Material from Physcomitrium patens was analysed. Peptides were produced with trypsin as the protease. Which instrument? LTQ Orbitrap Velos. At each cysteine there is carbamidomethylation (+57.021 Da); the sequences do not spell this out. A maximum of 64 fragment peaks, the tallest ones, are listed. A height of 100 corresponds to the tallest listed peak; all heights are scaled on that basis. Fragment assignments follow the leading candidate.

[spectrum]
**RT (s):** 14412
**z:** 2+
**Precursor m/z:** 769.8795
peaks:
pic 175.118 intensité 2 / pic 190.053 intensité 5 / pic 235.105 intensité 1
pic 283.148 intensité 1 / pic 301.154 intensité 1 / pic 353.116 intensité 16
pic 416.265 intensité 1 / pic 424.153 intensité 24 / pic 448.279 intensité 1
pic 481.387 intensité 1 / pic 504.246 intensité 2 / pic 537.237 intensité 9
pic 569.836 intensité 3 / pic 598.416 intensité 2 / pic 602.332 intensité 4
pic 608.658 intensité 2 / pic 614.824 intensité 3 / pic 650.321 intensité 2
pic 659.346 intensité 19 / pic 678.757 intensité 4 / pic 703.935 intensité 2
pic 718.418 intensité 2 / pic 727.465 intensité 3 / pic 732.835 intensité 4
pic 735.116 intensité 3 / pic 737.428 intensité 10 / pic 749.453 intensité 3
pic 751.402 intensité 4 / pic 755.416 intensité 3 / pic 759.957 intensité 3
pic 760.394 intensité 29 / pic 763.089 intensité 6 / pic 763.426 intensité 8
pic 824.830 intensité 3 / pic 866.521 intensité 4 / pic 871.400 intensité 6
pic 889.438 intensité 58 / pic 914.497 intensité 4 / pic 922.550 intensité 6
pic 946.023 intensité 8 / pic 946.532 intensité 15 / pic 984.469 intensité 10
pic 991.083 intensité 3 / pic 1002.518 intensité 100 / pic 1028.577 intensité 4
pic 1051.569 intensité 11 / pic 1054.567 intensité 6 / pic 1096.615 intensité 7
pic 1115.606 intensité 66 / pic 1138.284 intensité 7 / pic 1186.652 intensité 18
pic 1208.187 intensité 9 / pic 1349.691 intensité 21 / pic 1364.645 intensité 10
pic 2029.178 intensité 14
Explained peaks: 175.118 -> y1 +R, 416.265 -> y3 +QL, 659.346 -> y6 +GGE, 760.394 -> y7 +T, 889.438 -> y8 +E, 1002.518 -> y9 +I, 1115.606 -> y10 +I, 1186.652 -> y11 +A, 190.053 -> b1 +[Acetyl]-M[Oxidation], 353.116 -> b2 +Y, 424.153 -> b3 +A, 537.237 -> b4 +I, 650.321 -> b5 +I, 1364.645 -> b12, 235.105 -> internal-YA
Call: [Acetyl]-M[Oxidation]YAIIETGGEQLR
Confidence: confident
Modifications: acetylation on the N-terminus and oxidation on M1; Elemental formula: C66H107N17O23S; Precursor error: -0.1 ppm; Explained intensity: 63%; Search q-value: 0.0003; Species: Physcomitrium patens; Neutral mass: 1537.744 Da; Stretches of unproven order: G8-E10, Q11-L12